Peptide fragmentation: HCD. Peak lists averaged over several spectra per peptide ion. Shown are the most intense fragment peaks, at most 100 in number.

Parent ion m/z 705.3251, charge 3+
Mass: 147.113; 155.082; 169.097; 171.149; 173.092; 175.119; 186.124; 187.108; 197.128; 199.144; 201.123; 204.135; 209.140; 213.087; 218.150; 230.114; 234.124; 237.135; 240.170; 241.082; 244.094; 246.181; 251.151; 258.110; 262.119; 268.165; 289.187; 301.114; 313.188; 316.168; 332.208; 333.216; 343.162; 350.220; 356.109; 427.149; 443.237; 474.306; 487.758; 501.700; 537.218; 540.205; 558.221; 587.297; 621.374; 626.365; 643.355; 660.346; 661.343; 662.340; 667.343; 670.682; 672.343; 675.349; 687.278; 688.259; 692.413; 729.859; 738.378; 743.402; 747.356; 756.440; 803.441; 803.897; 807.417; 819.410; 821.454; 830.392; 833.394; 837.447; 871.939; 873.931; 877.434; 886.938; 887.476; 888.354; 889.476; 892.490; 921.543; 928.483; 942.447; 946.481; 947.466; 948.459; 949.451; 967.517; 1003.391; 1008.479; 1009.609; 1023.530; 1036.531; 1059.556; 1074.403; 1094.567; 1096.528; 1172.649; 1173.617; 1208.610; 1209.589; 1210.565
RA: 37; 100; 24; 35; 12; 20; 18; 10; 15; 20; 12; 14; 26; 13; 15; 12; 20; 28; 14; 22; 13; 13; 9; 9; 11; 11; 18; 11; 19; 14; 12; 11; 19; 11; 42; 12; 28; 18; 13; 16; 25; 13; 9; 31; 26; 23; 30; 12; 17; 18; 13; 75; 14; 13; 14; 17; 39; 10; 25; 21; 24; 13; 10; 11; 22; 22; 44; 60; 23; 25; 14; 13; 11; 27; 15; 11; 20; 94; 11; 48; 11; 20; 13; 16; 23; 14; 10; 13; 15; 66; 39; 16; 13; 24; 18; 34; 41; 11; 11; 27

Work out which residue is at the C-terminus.
Glycine, G.

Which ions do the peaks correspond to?
| m/z | ion |
|---|---|
| 204.135 | y2 |
| 474.306 | y5 |
| 621.374 | y6 |
| 692.413 | y7 |
| 821.454 | y8 |
| 892.490 | y9 |
| 1023.530 | y10 |
| 1094.567 | y11 |
| 1208.610 | y12 |
| 258.110 | b2 |
| 558.221 | b5 |
| 186.124 | y2-H2O |
| 187.108 | y2-NH3 |
| 803.441 | y8-H2O |
| 241.082 | b2-NH3 |
| 356.109 | b3-NH3 |
| 427.149 | b4-NH3 |
| 540.205 | b5-H2O |
| 687.278 | b6-H2O |
| 688.259 | b6-NH3 |
| 888.354 | b8-H2O |
| 1003.391 | b9-NH3 |
| 1074.403 | b10-NH3 |
| 230.114 | a2 |
| 301.114 | DAN internal |

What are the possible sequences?
QEDANFSNNAMAEAFKAAKG
Assignment confidence: near certain, 99%

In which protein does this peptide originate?
Small ribosomal subunit protein bS1 (rpsA, P0AG67), residues 537 to 556.